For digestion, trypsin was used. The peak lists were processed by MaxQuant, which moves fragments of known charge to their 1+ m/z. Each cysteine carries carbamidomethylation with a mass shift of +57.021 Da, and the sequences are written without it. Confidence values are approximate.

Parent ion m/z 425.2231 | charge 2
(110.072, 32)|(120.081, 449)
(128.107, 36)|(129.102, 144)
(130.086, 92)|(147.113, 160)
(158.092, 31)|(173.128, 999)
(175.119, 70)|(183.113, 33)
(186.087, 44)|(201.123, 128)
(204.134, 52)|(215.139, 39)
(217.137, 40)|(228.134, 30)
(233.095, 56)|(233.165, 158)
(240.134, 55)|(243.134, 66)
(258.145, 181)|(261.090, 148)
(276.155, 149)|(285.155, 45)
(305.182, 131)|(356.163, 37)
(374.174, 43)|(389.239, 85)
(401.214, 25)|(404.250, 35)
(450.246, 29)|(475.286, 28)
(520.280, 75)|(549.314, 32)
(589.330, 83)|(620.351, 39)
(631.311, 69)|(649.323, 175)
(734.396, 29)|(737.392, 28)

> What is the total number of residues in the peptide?
It has 7 residues.

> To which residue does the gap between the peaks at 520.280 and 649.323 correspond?
It works out to 129.043, which fits glutamate (E) (residue mass 129.043).

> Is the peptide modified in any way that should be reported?
Modifications to report: none.

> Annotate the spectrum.
147.113 → y1 +K
276.155 → y2 +E
389.239 → y3 +I
520.280 → y4 +M
649.323 → y5 +E
201.123 → b2 +SL
129.102 → y1-H2O
130.086 → y1-NH3
258.145 → y2-H2O
631.311 → y5-H2O
183.113 → b2-H2O
173.128 → a2
215.139 → internal LE-CO
233.095 → internal EM-CO
243.134 → internal LE
261.090 → internal EM
356.163 → internal LEM-H2O
374.174 → internal LEM

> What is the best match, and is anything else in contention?
SLEMIEK
Match confidence: 0.99

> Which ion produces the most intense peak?
You are looking at a2 at m/z 173.128, which corresponds to the first 2 residues (SL), charge 1+, minus CO.

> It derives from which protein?
Prefoldin subunit 3 (LOC118276432, A0A2H1VZL9, Spodoptera frugiperda), residues 75 to 81; the same sequence is also encoded elsewhere (other genes: 1).